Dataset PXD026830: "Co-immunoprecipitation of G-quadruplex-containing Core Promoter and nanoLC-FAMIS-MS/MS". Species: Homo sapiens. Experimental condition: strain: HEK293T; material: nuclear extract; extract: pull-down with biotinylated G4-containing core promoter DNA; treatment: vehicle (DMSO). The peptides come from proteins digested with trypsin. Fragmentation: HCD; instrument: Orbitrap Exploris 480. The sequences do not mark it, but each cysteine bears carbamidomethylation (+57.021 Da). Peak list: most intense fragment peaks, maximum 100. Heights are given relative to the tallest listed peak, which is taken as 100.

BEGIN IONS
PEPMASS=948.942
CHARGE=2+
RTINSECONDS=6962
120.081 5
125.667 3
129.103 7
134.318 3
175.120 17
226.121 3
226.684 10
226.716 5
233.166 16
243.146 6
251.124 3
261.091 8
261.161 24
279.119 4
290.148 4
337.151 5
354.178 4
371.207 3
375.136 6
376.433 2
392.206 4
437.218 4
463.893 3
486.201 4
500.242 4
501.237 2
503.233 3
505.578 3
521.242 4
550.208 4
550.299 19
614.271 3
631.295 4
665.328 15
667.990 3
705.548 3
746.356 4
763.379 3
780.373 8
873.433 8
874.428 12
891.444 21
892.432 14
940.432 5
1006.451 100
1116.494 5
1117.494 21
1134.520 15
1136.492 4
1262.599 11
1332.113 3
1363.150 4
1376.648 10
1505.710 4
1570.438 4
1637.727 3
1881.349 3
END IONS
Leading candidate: LFMENKQPEDDLFDR [secure]
Molecular formula: C83H125N21O28S
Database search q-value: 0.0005
Species: Homo sapiens
Neutral mass: 1895.869 Da
Stretches of unproven order: L1-F2, P8-D10
Ions assigned: 120.08 [Imm-F]; 175.12 [y1]; 226.12 [int QP]; 233.17 [a2]; 243.15 [b2-18]; 251.12 [int FM-28]; 261.09 [int ME]; 261.16 [b2]; 279.12 [int FM]; 290.15 [y2]; 371.21 [int NKQ]; 375.14 [int MEN]; 392.21 [b3]; 437.22 [y3]; 503.23 [b4-18]; 521.24 [b4]; 550.30 [y4]; 665.33 [y5]; 746.36 [b6-17]; 763.38 [b6]; 873.43 [b7-18]; 874.43 [b7-17]; 891.44 [b7]; 940.43 [prec-17^2+]; 1006.45 [y8]; 1116.49 [y9-18]; 1117.49 [y9-17]; 1134.52 [y9]; 1262.60 [y10]; 1376.65 [y11]; 1505.71 [y12]